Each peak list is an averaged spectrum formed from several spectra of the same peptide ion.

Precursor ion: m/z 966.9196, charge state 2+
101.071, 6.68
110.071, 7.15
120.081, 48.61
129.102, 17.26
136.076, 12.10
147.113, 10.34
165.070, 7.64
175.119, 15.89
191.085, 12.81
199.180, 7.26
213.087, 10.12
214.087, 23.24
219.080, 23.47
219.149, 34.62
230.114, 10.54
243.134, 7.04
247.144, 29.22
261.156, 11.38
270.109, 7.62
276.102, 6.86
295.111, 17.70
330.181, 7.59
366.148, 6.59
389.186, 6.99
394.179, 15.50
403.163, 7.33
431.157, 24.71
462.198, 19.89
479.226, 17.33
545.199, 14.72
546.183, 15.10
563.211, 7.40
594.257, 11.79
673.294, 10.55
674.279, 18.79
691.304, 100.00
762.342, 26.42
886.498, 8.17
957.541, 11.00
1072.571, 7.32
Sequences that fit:
  VFM(+15.99)ADFEDSLAPDW(+31.99)NK (0.99)
Theoretical neutral mass: 1931.8247 Da
Protein: Malate synthase A (aceB, P08997)
Location: 113-128
Organism: Escherichia coli
Order not fixed by the main ion series: V1-F2, A4-L10
Peak labels: 120.081 (imm(F)), 129.102 (y(1)-H2O), 147.113 (y(1)), 191.085 (M(+15.99)A-CO internal), 213.087 (PD internal), 219.080 (M(+15.99)A internal), 219.149 (a(2)), 247.144 (b(2)), 261.156 (y(2)), 295.111 (FM(+15.99) internal), 330.181 (b(3)-CH4SO), 366.148 (FM(+15.99)A internal), 394.179 (b(3)), 431.157 (PDW(+31.99) internal), 462.198 (y(3)-NH3), 479.226 (y(3)), 545.199 (PDW(+31.99)N internal), 594.257 (y(4)), 673.294 (y(5)-H2O), 674.279 (y(5)-NH3), 691.304 (y(5)), 762.342 (y(6))

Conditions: Sample from Escherichia coli. Acquired with HCD fragmentation.